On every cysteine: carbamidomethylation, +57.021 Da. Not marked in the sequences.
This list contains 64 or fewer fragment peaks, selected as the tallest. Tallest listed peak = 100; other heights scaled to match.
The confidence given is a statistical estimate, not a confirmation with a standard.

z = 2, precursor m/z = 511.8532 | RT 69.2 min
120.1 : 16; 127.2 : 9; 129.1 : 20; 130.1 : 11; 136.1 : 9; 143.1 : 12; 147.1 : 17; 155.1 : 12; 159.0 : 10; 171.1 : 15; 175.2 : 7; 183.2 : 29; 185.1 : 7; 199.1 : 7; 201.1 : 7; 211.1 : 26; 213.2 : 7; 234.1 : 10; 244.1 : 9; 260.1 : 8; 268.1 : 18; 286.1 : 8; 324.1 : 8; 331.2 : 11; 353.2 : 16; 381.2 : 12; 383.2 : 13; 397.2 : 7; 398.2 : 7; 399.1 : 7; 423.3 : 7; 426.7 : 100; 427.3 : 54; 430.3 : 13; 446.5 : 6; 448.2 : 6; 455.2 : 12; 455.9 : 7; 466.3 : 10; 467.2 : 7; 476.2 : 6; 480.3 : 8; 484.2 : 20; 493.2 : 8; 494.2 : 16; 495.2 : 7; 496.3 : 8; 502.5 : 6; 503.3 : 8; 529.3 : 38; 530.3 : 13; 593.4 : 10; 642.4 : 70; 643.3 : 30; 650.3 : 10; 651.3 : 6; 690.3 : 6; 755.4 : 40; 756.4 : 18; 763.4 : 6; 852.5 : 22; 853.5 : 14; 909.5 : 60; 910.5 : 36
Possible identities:
  IGPLIVVAIK: secure
PTMs: none
Elemental formula: C50H91N11O11
Error: +1.9 ppm
Bond coverage: 9 of 9
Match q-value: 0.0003
Measured neutral mass: 1021.692 Da
Order not fixed by the main ion series: none
Identified fragments: 129.1 -> y1-H2O, 143.1 -> a2, 147.1 -> y1, 171.1 -> b2, 260.1 -> y2, 268.1 -> b3, 331.2 -> y3, 353.2 -> a4, 381.2 -> b4, 426.7 -> y8++, 430.3 -> y4, 455.2 -> y9++, 466.3 -> a5, 476.2 -> b5-H2O, 494.2 -> b5, 495.2 -> b5 13C, 529.3 -> y5, 530.3 -> y5 13C, 593.4 -> b6, 642.4 -> y6, 643.3 -> y6 13C, 755.4 -> y7, 756.4 -> y7 13C, 763.4 -> b8, 852.5 -> y8, 853.5 -> y8 13C, 909.5 -> y9, 910.5 -> y9 13C

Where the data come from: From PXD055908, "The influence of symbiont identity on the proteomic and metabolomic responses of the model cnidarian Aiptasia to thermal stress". The sample is from Exaiptasia diaphana. Sample details: material: host tissue fraction (symbionts removed). The proteins underwent trypsin digestion. The spectra come from Orbitrap Fusion Lumos, and fragmentation was by HCD. Fragment m/z values are accurate only to about 0.5.